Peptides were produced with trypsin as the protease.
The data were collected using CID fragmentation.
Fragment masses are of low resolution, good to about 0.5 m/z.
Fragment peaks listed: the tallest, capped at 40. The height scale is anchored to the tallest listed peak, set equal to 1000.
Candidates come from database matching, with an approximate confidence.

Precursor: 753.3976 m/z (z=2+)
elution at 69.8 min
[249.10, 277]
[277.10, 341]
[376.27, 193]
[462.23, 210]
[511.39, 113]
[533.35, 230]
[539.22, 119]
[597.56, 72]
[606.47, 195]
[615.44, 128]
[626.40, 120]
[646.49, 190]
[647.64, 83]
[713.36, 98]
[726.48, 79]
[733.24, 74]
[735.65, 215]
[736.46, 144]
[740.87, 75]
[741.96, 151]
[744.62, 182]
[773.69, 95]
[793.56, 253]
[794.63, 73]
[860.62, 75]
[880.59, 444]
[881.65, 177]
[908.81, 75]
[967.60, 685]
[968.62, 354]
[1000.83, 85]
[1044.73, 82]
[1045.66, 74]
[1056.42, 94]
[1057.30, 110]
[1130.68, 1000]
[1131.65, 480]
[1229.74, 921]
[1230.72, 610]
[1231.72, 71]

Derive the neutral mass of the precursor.
1504.781 Da, i.e. (m/z − 1.00728) × 2.

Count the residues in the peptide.
13 residues.

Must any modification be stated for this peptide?
No.

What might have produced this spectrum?
1) YIVYSSFLADSIK, 99%

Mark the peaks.
a2 at 249.10, b2 at 277.10, b3 at 376.27, y4 at 462.23, a4 at 511.39, y5 at 533.35, b4 at 539.22, y11-H2O^2+ at 606.47, y11^2+ at 615.44, b5 at 626.40, y6 at 646.49, y6 13C at 647.64, b6 at 713.36, parent-H2O^2+ at 744.62, y7 at 793.56, y7 13C at 794.63, b7 at 860.62, y8 at 880.59, y8 13C at 881.65, y9 at 967.60, y9 13C at 968.62, b9 at 1044.73, y10 at 1130.68, y10 13C at 1131.65, y11 at 1229.74, y11 13C at 1230.72